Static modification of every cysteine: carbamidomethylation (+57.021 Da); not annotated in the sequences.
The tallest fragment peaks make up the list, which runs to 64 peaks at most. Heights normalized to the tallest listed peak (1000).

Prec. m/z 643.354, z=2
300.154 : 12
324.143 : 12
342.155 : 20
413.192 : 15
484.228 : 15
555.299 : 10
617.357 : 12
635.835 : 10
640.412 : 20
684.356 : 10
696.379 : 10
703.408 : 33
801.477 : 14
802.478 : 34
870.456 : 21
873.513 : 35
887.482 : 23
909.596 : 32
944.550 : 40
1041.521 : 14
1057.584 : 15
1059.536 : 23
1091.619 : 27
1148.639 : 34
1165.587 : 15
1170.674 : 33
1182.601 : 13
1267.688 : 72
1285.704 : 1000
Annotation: 300.154 b3+, 684.356 y5-NH3+, 870.456 y7-NH3+, 887.482 y7+, 1057.584 y9+, 1170.674 y10+, 1285.704 p+
Top hit: DLAVSVSWRPR (confidence 0.90)
Modifications: none | Molecular formula: C57H92N18O16 | Monoisotopic mass: 1284.6939 Da | Matched intensity: 69% | Backbone bonds with an ion: 4 of 10 | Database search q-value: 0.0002 | Measured neutral mass: 1284.693 Da | Residues the ladder does not order: S5-R11

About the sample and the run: Sampled organism(s): Mus musculus. Enzyme: trypsin. Instrument | timsTOF Pro. Multiply charged fragments may be listed at their singly charged m/z, since the data were charge-deconvoluted.